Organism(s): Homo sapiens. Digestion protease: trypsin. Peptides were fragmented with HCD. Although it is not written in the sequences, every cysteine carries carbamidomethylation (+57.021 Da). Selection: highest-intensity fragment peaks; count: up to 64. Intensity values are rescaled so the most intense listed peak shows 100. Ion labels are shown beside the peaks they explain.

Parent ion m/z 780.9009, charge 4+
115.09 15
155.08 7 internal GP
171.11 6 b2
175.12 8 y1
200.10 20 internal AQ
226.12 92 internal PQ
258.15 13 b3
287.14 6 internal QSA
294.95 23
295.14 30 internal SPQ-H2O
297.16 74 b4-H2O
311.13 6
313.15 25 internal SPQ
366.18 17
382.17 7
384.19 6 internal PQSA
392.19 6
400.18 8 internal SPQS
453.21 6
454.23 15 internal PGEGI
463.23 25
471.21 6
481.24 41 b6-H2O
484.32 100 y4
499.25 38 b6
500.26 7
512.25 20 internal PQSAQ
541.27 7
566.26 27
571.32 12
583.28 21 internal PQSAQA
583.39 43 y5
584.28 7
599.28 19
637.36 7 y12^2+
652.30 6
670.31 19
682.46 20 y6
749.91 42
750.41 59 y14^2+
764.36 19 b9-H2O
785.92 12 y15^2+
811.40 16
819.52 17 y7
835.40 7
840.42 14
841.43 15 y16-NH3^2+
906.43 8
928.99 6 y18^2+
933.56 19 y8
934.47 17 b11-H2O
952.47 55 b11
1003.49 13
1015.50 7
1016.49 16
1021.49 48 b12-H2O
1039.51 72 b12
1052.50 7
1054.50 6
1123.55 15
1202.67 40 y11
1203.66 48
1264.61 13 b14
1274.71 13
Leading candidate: VASGPSPGEGISPQSAQAPQ(+0.98)APGDNHVVPVLR - fairly high, 85%; VASGPSPGEGISPQSAQAPQAPGDNHVVPVLR selected as M+1 - very low, 5%
Elemental formula: C134H214N40O46 | Monoisotopic mass: 3119.5636 Da | Precursor error: +3.5 ppm | Intensity explained: 70% | Source protein: Major vault protein (MVP, Q14764) | Order not shown by the fragments: V1-A2, G4-S6, P7-I11, P13-Q14, S15-Q17, P19-Q20, P22-D24, P29-L31